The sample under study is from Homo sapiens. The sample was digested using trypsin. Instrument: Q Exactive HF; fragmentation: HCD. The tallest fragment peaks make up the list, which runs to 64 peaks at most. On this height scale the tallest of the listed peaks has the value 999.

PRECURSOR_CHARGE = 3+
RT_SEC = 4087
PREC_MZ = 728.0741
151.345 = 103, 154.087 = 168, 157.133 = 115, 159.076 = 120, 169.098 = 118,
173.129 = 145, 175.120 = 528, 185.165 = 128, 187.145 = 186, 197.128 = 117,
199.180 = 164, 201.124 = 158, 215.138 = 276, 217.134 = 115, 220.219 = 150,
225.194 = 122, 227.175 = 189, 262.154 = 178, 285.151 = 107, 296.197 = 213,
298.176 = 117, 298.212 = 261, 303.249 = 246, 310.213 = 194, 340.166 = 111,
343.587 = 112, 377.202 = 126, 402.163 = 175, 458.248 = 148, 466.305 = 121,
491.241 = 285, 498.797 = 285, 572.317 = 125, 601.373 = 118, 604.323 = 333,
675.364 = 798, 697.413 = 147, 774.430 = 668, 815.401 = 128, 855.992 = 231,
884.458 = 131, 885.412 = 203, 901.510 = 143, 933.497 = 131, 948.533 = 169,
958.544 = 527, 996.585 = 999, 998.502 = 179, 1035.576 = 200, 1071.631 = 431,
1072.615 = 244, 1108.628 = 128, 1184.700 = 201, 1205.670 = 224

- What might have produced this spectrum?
  ASQDPFPAAIILK[+56.0262]VALNMAR - probable, 90%

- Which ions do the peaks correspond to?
  175.120,y1
377.202,y3
491.241,y4
604.323,y5
675.364,y6
774.430,y7
958.544,y8
1071.631,y9
1184.700,y10
948.533,y17++
159.076,b2
402.163,b4
885.412,b9
998.502,b10
298.212,AII internal
466.305,PAAII internal